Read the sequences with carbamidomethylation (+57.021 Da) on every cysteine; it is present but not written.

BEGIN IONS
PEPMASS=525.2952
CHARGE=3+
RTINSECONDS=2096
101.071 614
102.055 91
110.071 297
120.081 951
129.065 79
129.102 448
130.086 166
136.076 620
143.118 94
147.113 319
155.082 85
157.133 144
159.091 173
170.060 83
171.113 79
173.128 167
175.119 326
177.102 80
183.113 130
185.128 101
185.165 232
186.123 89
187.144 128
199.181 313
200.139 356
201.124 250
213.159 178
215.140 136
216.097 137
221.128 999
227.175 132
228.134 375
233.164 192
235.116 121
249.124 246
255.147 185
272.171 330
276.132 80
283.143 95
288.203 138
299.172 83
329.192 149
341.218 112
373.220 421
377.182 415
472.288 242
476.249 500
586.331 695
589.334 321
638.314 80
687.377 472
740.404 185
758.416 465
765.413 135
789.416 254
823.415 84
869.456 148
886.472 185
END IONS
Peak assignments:
y1 +R: 175.119
y2 +P: 272.171
y3 +T: 373.220
y4 +V: 472.288
y5 +N: 586.331
y6 +T: 687.377
y7 +A: 758.416
y8 +Q: 886.472
b2 +TF: 249.124
b3 +Q: 377.182
b4 +V: 476.249
b5 +I: 589.334
y2-NH3: 255.147
y4-NH3²⁺: 228.134
y7-H2O: 740.404
a2: 221.128
VT-CO internal: 173.128
VT-H2O internal: 183.113
VI-CO internal: 185.165
VT internal: 201.124
VI internal: 213.159
TN internal: 216.097
FQ internal: 276.132
VQA internal: 299.172
QVI internal: 341.218
immonium Q: 101.071
immonium F: 120.081
Best candidate: TFQVIVQATNVTPR
Chance of being right: 99%
Modified residues: none | Theoretical neutral mass: 1572.8624 Da | Intensity explained: 63% | Precursor neutral mass: 1572.864 Da

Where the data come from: Derived from Medicago x varia. Digestion of the proteins employed trypsin.